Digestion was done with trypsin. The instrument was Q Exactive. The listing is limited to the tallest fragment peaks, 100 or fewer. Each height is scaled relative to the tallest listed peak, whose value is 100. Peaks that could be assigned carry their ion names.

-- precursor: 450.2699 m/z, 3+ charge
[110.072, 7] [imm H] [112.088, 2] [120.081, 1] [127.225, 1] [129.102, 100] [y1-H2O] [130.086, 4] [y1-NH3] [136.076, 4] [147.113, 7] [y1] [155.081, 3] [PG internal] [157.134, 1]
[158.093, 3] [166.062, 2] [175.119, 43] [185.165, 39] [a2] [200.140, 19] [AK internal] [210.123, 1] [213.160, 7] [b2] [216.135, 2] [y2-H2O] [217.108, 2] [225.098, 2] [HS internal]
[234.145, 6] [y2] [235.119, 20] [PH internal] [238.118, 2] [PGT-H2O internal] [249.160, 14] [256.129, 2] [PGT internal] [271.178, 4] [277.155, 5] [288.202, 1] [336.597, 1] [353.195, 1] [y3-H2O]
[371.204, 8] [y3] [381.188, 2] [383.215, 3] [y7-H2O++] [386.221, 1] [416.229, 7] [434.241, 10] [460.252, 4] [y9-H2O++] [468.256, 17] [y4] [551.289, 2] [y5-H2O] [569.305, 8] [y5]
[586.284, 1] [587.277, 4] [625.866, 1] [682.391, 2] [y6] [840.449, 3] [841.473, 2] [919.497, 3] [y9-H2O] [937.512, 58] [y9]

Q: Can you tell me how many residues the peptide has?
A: The peptide is 13 residues long.

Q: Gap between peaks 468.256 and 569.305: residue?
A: Gap of 101.049 observed, consistent with residue mass 101.048 for threonine (T).

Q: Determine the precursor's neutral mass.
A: 1347.788 Da, where the mass equals 3 times (m/z − 1.00728).

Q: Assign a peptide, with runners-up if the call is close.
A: VLAKPGTITPHSK (prob. 99%)

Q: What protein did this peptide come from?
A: Elongation factor Tu (tuf, P33166), residues 294 to 306.